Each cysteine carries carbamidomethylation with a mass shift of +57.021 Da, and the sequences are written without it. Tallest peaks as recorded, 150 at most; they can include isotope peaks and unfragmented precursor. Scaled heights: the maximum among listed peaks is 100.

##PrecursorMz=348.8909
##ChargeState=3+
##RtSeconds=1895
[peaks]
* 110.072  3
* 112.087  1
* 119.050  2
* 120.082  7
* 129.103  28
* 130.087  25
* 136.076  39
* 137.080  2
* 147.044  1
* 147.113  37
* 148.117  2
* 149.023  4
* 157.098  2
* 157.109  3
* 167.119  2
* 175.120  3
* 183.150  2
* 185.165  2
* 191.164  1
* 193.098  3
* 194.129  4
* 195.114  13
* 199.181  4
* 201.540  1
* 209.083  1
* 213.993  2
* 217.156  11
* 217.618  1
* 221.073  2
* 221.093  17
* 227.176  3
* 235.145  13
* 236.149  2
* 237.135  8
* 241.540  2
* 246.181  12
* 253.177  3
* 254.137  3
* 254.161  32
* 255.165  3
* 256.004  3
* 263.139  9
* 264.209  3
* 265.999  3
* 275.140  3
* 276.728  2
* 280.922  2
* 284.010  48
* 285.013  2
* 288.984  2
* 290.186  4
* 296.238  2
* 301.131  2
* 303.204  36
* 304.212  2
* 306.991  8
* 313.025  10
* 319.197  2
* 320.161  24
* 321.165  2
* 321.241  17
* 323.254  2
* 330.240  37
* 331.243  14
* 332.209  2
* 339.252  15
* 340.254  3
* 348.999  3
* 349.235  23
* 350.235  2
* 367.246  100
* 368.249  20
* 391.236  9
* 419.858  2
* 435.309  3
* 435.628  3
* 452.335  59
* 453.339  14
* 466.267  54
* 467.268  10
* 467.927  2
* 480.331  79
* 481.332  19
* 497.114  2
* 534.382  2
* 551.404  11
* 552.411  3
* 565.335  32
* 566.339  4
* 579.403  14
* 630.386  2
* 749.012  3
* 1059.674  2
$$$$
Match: RPIIVYGVK 0.99
Modifications: none; Molecular formula: C50H85N13O11; Precursor error: +1.6 ppm; Share of listed intensity explained: 72%; From protein: Ubiquitin thioesterase ZRANB1 (ZRANB1, Q9UGI0); Protein positions: 535-543
Peak annotations:
147.113,y1
246.181,y2
303.204,y3
466.267,y4
565.335,y5
254.161,b2
367.246,b3
480.331,b4
579.403,b5
129.103,y1-H2O
130.087,y1-NH3
237.135,b2-NH3
175.120,b3-H2O^2
391.236,b7-H2O^2
339.252,a3
452.335,a4
551.404,a5
157.098,internal GV
193.098,internal YG-CO
199.181,internal II-CO
221.093,internal YG
227.176,internal II
235.145,internal VY-CO
263.139,internal VY
320.161,internal VYG
112.087,imm(R-NH3)
136.076,imm(Y)
137.080,imm(Y) 13C
148.117,y1 13C
236.149,internal VY-CO 13C
255.165,b2 13C
321.165,internal VYG 13C
340.254,a3 13C
368.249,b3 13C
453.339,a4 13C
467.268,y4 13C
481.332,b4 13C
552.411,a5 13C
566.339,y5 13C

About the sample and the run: Origin (species): Homo sapiens. Digestion enzyme: trypsin. The spectra were recorded with HCD fragmentation.